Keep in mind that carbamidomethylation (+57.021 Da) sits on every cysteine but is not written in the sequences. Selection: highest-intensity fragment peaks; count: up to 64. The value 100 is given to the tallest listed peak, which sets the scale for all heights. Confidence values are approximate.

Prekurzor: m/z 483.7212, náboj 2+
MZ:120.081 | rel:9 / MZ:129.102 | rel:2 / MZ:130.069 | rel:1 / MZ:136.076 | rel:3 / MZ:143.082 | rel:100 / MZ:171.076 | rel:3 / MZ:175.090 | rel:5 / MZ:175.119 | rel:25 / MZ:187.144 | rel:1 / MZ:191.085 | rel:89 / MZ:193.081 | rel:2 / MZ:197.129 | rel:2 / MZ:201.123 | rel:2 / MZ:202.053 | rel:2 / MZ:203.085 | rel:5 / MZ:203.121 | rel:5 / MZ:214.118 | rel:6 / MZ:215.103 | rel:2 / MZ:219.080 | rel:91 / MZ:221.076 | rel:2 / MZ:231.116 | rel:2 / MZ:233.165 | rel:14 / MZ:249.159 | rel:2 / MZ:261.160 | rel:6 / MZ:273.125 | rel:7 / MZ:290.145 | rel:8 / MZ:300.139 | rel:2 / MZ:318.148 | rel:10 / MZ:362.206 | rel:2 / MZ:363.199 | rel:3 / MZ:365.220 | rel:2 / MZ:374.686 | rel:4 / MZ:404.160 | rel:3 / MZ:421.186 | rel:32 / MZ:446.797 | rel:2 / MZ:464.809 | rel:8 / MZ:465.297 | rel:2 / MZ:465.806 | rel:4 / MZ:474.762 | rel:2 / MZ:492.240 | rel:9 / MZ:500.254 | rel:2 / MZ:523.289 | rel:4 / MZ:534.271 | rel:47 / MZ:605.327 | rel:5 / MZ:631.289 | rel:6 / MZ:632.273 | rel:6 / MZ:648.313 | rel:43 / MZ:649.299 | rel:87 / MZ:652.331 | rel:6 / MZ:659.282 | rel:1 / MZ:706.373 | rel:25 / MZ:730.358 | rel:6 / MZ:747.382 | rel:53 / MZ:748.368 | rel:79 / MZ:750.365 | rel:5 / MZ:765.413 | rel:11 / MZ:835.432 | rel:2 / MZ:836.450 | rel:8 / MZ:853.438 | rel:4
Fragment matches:
m/z 175.12: y1
m/z 191.09: a2
m/z 203.12: internal-MV-28
m/z 215.10: internal-VN[+0.9840]
m/z 219.08: b2
m/z 231.12: internal-MV
m/z 290.15: y2
m/z 300.14: b3-18
m/z 318.15: b3
m/z 374.69: y6^2
m/z 404.16: y3-17
m/z 421.19: y3
m/z 534.27: y4
m/z 631.29: y5-18
m/z 632.27: y5-17
m/z 649.30: y5
m/z 730.36: y6-18
m/z 748.37: y6
Peptide call: SMVN[+0.9840]LMDR
Probability correct: 99%
PTMs: deamidation on N4; Elemental formula: C38H67N11O14S2; From protein: Calpain-1 catalytic subunit (CAPN1, P07384); Position in protein: 592-599; Species: Homo sapiens; Precursor neutral mass: 965.428 Da

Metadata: Sample from Homo sapiens. For digestion, trypsin was used. Ion dissociation was performed by HCD.